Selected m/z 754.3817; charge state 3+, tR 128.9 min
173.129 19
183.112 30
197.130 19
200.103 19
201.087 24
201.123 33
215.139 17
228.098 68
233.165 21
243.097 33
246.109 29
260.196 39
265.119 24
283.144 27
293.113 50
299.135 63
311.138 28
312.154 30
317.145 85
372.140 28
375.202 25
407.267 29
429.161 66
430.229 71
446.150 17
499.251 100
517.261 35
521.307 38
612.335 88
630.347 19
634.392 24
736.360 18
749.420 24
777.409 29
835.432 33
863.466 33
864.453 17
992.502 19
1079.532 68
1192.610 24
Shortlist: {"[Carbamidomethyl]-STAISLFYELSENDLNFIK": "75%", "other": "25%"}
Peak labels: [(173.129, "int. IS-CO"), (183.112, "int. IS-H2O"), (201.123, "int. IS"), (228.098, "b2-H2O+"), (246.109, "b2+"), (260.196, "y2+"), (265.119, "int. YE-CO"), (283.144, "int. FY-CO"), (293.113, "int. YE"), (299.135, "b3-H2O+"), (311.138, "int. FY"), (317.145, "b3+"), (375.202, "int. LNF"), (407.267, "y3+"), (430.229, "b4+"), (446.150, "int. SEND"), (499.251, "b5-H2O+"), (517.261, "b5+"), (521.307, "y4+"), (612.335, "b6-H2O+"), (630.347, "b6+"), (634.392, "y5+"), (749.420, "y6+"), (777.409, "b7+"), (863.466, "y7+"), (992.502, "y8+"), (1079.532, "y9+"), (1192.610, "y10+")]

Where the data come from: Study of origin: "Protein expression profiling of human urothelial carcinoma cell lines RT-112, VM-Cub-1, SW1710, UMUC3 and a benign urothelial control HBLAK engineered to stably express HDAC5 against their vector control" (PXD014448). Taxon: Homo sapiens. The sample: strain: UM-UC-3; material: cultured cells; genotype: HDAC5 overexpression (lentiviral); health: urothelial carcinoma; medium: DMEM GlutaMAX with 10% fetal calf serum. Protease for the digest: trypsin. Peptides were fragmented with HCD and the spectra were recorded on Q Exactive.